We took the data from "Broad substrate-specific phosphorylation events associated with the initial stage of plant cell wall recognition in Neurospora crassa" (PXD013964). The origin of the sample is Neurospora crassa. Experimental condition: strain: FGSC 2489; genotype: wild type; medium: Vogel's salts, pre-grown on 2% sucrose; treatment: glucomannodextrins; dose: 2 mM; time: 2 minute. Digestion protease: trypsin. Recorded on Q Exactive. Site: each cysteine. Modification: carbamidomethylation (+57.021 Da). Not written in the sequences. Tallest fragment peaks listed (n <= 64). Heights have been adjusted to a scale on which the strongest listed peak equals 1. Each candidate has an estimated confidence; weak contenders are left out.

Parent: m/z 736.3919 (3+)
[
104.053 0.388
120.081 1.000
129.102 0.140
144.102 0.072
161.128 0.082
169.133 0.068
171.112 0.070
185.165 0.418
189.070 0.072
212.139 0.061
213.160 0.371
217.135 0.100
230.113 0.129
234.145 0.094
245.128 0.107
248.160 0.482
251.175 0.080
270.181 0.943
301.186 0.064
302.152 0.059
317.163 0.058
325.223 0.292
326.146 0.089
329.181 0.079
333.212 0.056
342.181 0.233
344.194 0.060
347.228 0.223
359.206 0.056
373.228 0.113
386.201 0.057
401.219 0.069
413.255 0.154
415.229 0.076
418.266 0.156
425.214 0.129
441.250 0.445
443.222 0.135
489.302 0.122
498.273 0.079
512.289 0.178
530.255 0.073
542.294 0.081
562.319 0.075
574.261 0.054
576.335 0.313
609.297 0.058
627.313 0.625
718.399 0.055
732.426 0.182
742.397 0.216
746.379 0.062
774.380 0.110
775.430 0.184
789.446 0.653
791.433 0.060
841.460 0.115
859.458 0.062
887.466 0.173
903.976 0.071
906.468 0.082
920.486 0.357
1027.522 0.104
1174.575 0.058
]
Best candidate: not identified
Measured neutral mass: 2206.154 Da